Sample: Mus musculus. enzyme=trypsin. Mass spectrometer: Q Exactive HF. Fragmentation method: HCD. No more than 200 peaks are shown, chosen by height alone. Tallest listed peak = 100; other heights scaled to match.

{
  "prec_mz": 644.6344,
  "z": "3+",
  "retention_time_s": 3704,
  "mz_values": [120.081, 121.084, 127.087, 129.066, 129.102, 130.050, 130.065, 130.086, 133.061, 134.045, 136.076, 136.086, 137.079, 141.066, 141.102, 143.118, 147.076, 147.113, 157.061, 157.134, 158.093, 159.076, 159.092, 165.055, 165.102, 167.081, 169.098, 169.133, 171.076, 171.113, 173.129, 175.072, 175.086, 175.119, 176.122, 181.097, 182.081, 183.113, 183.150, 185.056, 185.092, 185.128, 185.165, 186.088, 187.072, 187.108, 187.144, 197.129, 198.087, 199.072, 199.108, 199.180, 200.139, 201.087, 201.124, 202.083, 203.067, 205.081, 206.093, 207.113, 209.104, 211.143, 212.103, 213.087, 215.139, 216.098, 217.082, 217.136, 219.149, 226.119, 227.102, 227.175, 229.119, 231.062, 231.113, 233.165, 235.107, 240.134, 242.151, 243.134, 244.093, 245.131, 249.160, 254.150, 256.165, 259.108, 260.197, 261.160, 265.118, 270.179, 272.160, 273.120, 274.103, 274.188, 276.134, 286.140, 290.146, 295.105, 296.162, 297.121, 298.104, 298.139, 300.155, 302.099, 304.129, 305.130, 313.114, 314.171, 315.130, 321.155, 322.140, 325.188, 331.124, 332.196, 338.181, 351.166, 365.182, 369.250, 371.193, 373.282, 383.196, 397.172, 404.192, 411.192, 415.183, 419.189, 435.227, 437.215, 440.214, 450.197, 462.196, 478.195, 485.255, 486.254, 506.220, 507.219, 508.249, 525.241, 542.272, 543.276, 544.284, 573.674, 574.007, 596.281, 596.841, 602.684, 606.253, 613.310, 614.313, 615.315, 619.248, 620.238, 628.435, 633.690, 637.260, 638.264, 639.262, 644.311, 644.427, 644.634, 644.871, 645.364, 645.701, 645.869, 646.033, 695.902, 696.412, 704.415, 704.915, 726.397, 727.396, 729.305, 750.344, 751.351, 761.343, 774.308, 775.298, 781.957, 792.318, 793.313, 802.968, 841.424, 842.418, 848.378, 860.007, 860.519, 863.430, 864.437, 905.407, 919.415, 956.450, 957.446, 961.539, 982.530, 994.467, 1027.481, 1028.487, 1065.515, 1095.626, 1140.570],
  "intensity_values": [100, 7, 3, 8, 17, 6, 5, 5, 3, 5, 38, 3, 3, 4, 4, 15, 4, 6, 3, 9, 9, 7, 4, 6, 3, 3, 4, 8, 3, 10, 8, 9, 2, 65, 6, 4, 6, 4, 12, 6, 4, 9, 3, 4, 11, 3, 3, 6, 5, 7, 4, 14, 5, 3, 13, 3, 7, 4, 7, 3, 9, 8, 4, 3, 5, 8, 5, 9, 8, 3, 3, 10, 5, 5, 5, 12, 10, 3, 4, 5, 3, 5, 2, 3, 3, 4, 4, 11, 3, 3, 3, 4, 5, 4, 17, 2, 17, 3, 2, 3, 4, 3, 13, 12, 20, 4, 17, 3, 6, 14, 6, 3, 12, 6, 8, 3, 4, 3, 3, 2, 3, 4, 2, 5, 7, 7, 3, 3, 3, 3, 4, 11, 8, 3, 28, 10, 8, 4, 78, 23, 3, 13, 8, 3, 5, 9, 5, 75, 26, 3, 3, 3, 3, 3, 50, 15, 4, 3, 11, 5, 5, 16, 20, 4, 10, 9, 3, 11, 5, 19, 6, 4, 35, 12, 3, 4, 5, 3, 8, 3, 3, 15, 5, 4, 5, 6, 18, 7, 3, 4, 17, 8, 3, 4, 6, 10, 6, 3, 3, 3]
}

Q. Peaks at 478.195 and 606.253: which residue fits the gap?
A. Difference 128.058, in line with glutamine (Q) (residue mass 128.059).

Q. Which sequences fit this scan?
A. DSQFQGELADDLAGFYR
Assignment confidence: 90%

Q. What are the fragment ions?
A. immonium F 120.081; immonium F M+1 121.084; int(AG) 129.066; immonium Y 136.076; immonium Y M+1 137.079; int(LA-CO) 157.134; y1-NH3 158.093; int(GE-CO) 159.076; a2 175.072; y1 175.119; y1 M+1 176.122; b2-H2O 185.056; int(LA) 185.128; int(QG) 186.088; int(GE) 187.072; int(SQ-H2O) 198.087; int(DL-CO) 201.124; b2 203.067; int(SQ) 216.098; int(DL) 229.119; int(DD) 231.062; int(LAG) 242.151; y3^2 243.134; int(QF) 276.134; int(ELA-H2O) 296.162; int(QGE-H2O) 297.121; int(GEL) 300.155; int(ADD) 302.099; b3-H2O 313.114; int(ELA) 314.171; int(QGE) 315.130; y2-NH3 321.155; b3 331.124; y2 338.181; int(GELA) 371.193; int(QFQ) 404.192; int(LADD) 415.183; a4 450.197; int(FQGE) 462.196; b4 478.195; y3 485.255; y3 M+1 486.254; y4-NH3 525.241; y4 542.272; y4 M+1 543.276; y4 M+2 544.284; y5-NH3 596.281; b5 606.253; y5 613.310; y5 M+1 614.313; y5 M+2 615.315; parent^3 644.634; y6 726.397; y6 M+1 727.396; b7-H2O 774.308; b7-NH3 775.298; b7 792.318; y7 841.424; b8 905.407; y8 956.450; y8 M+1 957.446; y9 1027.481; y9 M+1 1028.487; y10 1140.570